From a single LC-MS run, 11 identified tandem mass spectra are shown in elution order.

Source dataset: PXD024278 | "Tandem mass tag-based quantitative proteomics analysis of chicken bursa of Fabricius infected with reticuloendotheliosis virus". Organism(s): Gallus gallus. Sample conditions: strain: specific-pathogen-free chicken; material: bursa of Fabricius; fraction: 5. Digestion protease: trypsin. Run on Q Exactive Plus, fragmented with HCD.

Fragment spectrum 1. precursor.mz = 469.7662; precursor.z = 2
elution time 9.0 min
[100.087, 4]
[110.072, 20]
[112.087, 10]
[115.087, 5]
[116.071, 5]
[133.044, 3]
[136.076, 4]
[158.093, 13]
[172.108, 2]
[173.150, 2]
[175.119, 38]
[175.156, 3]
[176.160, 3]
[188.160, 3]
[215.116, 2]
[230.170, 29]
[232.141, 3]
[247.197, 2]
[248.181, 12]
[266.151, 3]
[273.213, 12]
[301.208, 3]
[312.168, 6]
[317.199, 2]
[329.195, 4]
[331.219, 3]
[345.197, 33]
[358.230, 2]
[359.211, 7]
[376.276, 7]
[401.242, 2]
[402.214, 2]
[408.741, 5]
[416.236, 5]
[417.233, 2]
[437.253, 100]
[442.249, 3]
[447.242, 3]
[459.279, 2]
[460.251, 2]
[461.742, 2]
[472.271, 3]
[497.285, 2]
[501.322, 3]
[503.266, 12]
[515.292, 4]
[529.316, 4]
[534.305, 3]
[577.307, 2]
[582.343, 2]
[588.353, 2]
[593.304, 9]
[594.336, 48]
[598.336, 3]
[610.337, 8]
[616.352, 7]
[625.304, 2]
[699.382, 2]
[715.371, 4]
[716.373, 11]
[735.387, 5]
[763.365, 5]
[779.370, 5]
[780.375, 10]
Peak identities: 594.336 = y6+, 175.119 = y1+, 345.197 = b1+, 230.170 = intact tag, 158.093 = y1-NH3+, 112.087 = imm. R-NH3, 610.337 = b4+, 312.168 = y3-NH3+, 329.195 = y3+, 442.249 = b2+, 232.141 = y2+, 266.151 = PPA internal, 582.343 = a4+, 317.199 = a1+, 497.285 = y5+, 577.307 = y6-NH3+, 215.116 = y2-NH3+
Top candidate: [+229.1629]-DPPAPGR, 0.95

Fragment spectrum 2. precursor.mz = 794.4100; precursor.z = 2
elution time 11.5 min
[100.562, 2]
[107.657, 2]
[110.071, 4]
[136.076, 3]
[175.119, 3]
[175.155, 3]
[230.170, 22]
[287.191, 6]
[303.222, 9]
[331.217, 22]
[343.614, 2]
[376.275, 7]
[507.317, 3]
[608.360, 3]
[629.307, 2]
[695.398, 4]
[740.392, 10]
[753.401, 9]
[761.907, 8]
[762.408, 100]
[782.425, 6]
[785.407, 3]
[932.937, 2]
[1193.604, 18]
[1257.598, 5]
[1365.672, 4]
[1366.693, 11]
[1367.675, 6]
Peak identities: 762.408 = precursor-CH4SO++, 331.217 = b1+, 230.170 = intact tag, 1193.604 = y10-CH4SO+, 303.222 = a1+, 376.275 = y1+, 782.425 = y5+, 1257.598 = y10+, 695.398 = y4+, 608.360 = y3+, 507.317 = y2+, 785.407 = precursor-H2O++, 629.307 = y10++
Top candidate: [+229.1629]-TPSSGM[+15.9949]SSTMK[+229.1629], 0.99

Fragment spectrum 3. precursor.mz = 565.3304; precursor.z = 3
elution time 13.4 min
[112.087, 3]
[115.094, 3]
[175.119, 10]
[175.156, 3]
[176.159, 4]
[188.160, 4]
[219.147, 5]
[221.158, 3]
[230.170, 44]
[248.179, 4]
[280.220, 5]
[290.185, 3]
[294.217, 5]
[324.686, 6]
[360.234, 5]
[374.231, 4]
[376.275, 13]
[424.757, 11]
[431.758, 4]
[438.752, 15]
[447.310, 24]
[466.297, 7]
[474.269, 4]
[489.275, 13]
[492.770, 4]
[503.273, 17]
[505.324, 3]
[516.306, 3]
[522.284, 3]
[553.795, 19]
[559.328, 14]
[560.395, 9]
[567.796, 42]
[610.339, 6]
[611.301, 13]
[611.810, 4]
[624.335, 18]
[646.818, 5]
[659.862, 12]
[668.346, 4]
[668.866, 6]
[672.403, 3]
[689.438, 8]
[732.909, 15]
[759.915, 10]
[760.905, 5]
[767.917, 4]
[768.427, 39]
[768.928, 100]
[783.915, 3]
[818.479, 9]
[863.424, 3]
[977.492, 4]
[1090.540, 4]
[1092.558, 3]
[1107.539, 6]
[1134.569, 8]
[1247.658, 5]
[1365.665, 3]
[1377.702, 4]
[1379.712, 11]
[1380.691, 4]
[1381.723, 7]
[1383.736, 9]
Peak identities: 230.170 = intact tag, 567.796 = b5++, 447.310 = y2+, 624.335 = b6++, 503.273 = b4++, 438.752 = b3++, 559.328 = precursor-H2O+++, 376.275 = y1+, 659.862 = b7++, 818.479 = y5+, 560.395 = y3+, 1134.569 = b5+, 689.438 = y4+, 1107.539 = y7+, 294.217 = b1++, 1247.658 = b6+, 474.269 = y6++, 374.231 = b2++, 672.403 = y4-NH3+
Top candidate: [+229.1629]-K[+229.1629]C[+57.0215]EEEIAK[+229.1629], 0.99

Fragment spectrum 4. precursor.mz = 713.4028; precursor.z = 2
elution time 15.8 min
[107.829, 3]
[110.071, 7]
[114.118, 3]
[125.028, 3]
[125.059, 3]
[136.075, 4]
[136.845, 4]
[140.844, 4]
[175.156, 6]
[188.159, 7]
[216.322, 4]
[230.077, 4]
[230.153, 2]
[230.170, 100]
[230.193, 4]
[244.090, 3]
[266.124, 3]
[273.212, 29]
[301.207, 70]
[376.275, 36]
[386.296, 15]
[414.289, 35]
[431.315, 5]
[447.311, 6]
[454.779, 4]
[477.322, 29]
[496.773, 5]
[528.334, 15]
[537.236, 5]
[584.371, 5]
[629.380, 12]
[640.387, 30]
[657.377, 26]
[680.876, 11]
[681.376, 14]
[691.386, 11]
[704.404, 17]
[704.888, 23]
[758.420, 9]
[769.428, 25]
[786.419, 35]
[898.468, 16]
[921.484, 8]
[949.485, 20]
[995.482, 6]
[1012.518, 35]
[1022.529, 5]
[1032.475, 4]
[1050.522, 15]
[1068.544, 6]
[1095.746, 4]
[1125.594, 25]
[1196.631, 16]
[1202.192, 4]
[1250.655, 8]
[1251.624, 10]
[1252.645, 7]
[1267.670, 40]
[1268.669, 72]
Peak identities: 230.170 = intact tag, 301.207 = b1+, 376.275 = y1+, 786.419 = b5+, 414.289 = b2+, 1012.518 = y6+, 640.387 = y3+, 273.212 = a1+, 477.322 = y2+, 657.377 = b4+, 769.428 = y4+, 1125.594 = y7+, 704.888 = precursor-NH3++, 949.485 = b6+, 704.404 = precursor-H2O++, 898.468 = y5+, 386.296 = a2+, 1050.522 = b7+, 528.334 = b3+, 629.380 = a4+, 758.420 = a5+, 921.484 = a6+, 995.482 = y6-NH3+, 1022.529 = a7+, 136.075 = imm. Y, 244.090 = NE internal
Top candidate: [+229.1629]-AINEEYTK[+229.1629], 0.99

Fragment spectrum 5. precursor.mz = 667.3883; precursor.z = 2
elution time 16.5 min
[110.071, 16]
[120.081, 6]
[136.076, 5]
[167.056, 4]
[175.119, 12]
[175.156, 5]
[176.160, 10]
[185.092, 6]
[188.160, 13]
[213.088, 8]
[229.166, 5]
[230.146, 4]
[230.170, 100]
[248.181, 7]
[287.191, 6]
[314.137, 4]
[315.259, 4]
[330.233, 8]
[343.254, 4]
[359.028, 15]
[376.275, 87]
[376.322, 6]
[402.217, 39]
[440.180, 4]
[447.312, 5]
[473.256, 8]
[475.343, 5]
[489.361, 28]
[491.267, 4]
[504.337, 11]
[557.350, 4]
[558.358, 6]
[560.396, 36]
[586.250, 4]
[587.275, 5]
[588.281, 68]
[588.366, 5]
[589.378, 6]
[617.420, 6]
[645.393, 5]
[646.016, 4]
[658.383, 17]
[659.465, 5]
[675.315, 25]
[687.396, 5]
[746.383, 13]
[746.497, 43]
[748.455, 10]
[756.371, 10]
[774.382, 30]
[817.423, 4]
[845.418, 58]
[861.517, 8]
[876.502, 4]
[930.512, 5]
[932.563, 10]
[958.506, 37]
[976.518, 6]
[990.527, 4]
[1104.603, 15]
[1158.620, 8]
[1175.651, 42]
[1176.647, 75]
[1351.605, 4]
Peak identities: 230.170 = intact tag, 376.275 = y1+, 588.281 = b4+, 845.418 = b7+, 746.497 = y5+, 402.217 = b2+, 958.506 = b8+, 560.396 = y3+, 774.382 = b6+, 489.361 = y2+, 675.315 = b5+, 658.383 = precursor-H2O++, 746.383 = a6+, 932.563 = y7+, 756.371 = b6-H2O+, 861.517 = y6+, 473.256 = b3+, 330.233 = y4++, 287.191 = b1+, 930.512 = a8+, 659.465 = y4+, 817.423 = a7+
Top candidate: [+229.1629]-GDADSVAIK[+229.1629], 0.99

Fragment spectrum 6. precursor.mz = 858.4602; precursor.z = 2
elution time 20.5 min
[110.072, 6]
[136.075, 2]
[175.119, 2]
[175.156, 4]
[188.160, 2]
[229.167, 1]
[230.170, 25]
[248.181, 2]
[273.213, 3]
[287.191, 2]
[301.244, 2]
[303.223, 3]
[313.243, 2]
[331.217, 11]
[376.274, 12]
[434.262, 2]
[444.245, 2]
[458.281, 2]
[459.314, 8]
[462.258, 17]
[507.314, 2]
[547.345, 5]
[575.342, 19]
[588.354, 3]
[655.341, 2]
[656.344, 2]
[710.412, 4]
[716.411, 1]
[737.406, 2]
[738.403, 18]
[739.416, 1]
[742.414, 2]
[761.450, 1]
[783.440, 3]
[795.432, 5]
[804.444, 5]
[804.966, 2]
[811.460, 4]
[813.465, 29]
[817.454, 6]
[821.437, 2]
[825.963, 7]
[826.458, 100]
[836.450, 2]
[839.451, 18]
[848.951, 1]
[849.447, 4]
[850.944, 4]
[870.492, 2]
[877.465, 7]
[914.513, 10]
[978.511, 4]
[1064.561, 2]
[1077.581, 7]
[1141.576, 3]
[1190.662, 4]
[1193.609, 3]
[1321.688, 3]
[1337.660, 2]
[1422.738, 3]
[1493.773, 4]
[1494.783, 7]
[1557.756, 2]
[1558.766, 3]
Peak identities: 826.458 = precursor-CH4SO++, 813.465 = y5-CH4SO+, 230.170 = intact tag, 575.342 = b3+, 839.451 = b5+, 738.403 = b4+, 462.258 = b2+, 376.274 = y1+, 331.217 = b1+, 914.513 = y6-CH4SO+, 459.314 = y2-CH4SO+, 1077.581 = y7-CH4SO+, 877.465 = y5+, 547.345 = a3+, 1190.662 = y8-CH4SO+, 710.412 = a4+, 811.460 = a5+, 978.511 = y6+, 849.447 = precursor-H2O++, 1193.609 = b8+, 303.223 = a1+, 1141.576 = y7+, 588.354 = y3-CH4SO+, 821.437 = b5-H2O+, 1064.561 = b7+, 434.262 = a2+, 136.075 = imm. Y, 444.245 = b2-H2O+, 716.411 = y4-CH4SO+
Top candidate: [+229.1629]-TMLYTPQEM[+15.9949]K[+229.1629], 0.99

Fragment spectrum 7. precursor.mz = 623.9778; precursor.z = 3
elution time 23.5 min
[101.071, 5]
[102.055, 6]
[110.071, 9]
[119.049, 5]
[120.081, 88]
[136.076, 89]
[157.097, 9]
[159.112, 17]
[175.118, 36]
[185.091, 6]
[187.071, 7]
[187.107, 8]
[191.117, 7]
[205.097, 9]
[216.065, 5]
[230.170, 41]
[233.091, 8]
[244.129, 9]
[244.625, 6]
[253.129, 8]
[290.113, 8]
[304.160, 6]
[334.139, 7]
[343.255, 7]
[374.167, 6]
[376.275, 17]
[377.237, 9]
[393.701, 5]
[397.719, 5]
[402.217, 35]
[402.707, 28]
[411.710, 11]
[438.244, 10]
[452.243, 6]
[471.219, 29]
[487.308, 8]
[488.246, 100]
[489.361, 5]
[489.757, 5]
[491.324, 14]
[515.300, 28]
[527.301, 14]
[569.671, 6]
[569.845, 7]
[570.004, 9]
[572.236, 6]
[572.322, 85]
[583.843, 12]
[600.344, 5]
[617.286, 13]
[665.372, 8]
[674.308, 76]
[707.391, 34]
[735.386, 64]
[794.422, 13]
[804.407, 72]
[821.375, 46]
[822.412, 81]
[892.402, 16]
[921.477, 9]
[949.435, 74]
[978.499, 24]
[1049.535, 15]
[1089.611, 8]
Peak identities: 488.246 = y4+, 136.076 = imm. Y, 120.081 = imm. F, 572.322 = b4+, 822.412 = b6+, 674.308 = y6+, 949.435 = y9+, 804.407 = b6-H2O+, 735.386 = b5+, 821.375 = y7+, 230.170 = intact tag, 175.118 = y1+, 402.217 = b2+, 707.391 = a5+, 471.219 = y4-NH3+, 515.300 = b3+, 978.499 = b8+, 159.112 = SV-CO internal, 892.402 = y8+, 1049.535 = b9+, 794.422 = a6+, 617.286 = y5+, 205.097 = FG internal, 921.477 = b7+, 157.097 = VG internal, 244.129 = SVG internal, 187.107 = SV internal, 487.308 = a3+, 187.071 = GE internal, 334.139 = FGE internal, 185.091 = PS internal, 244.625 = y4++, 304.160 = y2+, 374.167 = y3-NH3+, 102.055 = imm. E
Top candidate: [+229.1629]-GDLGYSVGAFGEPSER, 0.99

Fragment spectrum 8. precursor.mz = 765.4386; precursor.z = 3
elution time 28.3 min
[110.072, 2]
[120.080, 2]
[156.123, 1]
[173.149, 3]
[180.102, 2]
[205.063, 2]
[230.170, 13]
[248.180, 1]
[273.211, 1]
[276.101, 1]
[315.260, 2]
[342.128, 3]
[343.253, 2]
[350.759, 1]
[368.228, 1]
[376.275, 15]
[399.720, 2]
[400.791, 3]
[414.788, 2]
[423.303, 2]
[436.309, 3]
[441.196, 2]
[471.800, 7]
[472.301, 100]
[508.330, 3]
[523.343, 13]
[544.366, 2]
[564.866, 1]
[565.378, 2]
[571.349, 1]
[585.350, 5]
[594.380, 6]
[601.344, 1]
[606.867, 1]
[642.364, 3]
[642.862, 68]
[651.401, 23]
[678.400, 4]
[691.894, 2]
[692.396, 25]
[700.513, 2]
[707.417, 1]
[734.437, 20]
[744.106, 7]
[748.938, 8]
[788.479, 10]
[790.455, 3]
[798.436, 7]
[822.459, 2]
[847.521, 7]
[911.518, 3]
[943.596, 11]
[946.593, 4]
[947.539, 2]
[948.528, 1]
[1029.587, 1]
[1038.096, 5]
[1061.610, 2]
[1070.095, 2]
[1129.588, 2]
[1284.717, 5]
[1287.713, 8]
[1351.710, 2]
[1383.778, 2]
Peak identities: 472.301 = b5++, 642.862 = b8++, 692.396 = b9++, 651.401 = y4+, 734.437 = y5-CH4SO+, 376.275 = y1+, 230.170 = intact tag, 523.343 = y2+, 943.596 = b5+, 1287.713 = y10-CH4SO+, 748.938 = b10++, 847.521 = y6-CH4SO+, 744.106 = precursor-CH4SO+++, 798.436 = y5+, 594.380 = y3+, 585.350 = b7++, 1284.717 = b8+, 946.593 = y7-CH4SO+, 911.518 = y6+, 342.128 = DPE internal, 1351.710 = y10+, 343.253 = b1+, 414.788 = b4++, 1383.778 = b9+, 822.459 = b11++, 205.063 = M[+15.9949]G internal, 1061.610 = y8-CH4SO+, 441.196 = PEDV internal, 315.260 = a1+, 120.080 = imm. F, 399.720 = y5++, 700.513 = b2+, 276.101 = M[+15.9949]GA internal, 350.759 = b2++
Top candidate: [+229.1629]-LK[+229.1629]GADPEDVIM[+15.9949]GAFK[+229.1629], 0.99

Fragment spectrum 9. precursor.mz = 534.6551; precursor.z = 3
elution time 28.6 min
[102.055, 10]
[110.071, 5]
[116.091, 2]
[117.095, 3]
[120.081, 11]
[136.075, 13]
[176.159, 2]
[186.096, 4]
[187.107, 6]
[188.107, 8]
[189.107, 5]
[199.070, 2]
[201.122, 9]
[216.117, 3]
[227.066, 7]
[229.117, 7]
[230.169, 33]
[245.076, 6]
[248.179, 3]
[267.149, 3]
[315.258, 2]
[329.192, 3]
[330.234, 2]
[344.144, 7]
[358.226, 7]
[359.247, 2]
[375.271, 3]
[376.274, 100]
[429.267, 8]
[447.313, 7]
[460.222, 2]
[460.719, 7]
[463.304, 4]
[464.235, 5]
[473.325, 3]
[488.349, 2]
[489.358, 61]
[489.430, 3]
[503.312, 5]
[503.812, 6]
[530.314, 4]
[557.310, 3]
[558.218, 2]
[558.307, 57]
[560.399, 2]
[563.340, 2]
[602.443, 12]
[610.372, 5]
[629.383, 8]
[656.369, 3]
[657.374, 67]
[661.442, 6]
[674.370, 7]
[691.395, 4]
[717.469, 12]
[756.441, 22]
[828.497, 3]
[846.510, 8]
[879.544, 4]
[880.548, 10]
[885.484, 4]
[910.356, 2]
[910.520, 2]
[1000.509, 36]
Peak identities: 376.274 = y1+, 657.374 = b4+, 489.358 = y2+, 558.307 = b3+, 1000.509 = b7+, 230.169 = intact tag, 756.441 = b5+, 717.469 = y4+, 602.443 = y3+, 102.055 = imm. E, 201.122 = EV-CO internal, 429.267 = b2+, 846.510 = y5+, 629.383 = a4+, 229.117 = EV internal, 358.226 = b1+, 344.144 = VED internal, 227.066 = ED-H2O internal, 245.076 = ED internal, 885.484 = b6+, 530.314 = a3+, 828.497 = y5-H2O+, 359.247 = y1-NH3+, 330.234 = a1+
Top candidate: [+229.1629]-QAEVVEDLLK[+229.1629], 0.99

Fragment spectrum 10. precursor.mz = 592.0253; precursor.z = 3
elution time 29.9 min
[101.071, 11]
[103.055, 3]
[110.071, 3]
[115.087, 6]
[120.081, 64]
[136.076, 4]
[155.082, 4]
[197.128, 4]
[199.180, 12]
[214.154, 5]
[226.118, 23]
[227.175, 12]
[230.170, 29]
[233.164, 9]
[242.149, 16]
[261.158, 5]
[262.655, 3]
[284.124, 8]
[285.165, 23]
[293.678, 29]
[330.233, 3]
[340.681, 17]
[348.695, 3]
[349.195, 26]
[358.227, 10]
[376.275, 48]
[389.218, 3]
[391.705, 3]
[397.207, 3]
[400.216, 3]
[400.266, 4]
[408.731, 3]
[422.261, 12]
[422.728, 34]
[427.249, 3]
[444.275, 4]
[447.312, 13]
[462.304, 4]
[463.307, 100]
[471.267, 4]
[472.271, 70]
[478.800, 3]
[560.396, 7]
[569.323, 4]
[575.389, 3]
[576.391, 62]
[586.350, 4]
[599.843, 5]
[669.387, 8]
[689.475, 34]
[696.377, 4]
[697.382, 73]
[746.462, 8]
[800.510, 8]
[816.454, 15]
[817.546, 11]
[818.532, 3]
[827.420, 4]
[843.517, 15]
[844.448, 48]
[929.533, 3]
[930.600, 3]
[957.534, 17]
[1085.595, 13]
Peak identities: 463.307 = y2+, 697.382 = b4+, 472.271 = b2+, 120.081 = imm. F, 576.391 = y3+, 844.448 = b5+, 376.275 = y1+, 689.475 = y4+, 230.170 = intact tag, 226.118 = PQ internal, 957.534 = b6+, 242.149 = LQ internal, 816.454 = a5+, 1085.595 = b7+, 199.180 = LI-CO internal, 227.175 = LI internal, 101.071 = imm. Q, 358.227 = b1+, 233.164 = FL-CO internal, 669.387 = a4+, 800.510 = y5-NH3+, 261.158 = FL internal, 214.154 = LQ-CO internal, 400.266 = y5-H2O++, 586.350 = precursor-NH3+++, 444.275 = a2+, 827.420 = b5-NH3+, 569.323 = b3+, 929.533 = a6+, 330.233 = a1+, 389.218 = QFL internal
Top candidate: [+229.1629]-QNPQFLQLISK[+229.1629], 0.99

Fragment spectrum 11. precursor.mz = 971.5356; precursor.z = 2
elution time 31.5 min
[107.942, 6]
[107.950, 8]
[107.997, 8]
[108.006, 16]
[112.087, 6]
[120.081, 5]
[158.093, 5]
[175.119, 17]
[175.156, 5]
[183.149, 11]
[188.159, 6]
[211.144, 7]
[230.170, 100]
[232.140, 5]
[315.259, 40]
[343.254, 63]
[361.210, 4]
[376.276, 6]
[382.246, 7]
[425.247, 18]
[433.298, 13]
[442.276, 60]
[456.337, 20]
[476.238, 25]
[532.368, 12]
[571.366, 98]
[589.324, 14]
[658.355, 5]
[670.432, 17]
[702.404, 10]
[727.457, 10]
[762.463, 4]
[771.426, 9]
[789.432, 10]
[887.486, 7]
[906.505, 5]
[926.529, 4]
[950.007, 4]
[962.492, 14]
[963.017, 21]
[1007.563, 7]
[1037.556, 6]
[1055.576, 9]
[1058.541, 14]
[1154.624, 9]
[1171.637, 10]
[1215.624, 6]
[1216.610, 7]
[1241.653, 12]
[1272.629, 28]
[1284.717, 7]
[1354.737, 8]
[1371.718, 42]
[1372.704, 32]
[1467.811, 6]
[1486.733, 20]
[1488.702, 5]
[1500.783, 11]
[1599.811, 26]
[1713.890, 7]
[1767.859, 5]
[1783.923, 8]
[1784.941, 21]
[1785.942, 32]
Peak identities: 230.170 = intact tag, 571.366 = b3+, 343.254 = b1+, 442.276 = y4+, 1371.718 = y14+, 315.259 = a1+, 1272.629 = y13+, 1599.811 = y16+, 963.017 = precursor-NH3++, 1486.733 = y15+, 456.337 = b2+, 425.247 = y4-NH3+, 175.119 = y1+, 670.432 = b4+, 1058.541 = b9+, 1500.783 = b13+, 183.149 = PL-CO internal, 727.457 = b5+, 1171.637 = b10+, 1055.576 = y11+, 771.426 = y7+, 211.144 = PL internal, 887.486 = b6+, 1284.717 = b11+, 1037.556 = y11-H2O+, 1215.624 = y12+, 112.087 = imm. R-NH3, 158.093 = y1-NH3+, 658.355 = y6+, 232.140 = y2+
Top candidate: [+229.1629]-ILDVGC[+57.0215]GGGLLSEPLGR, 0.99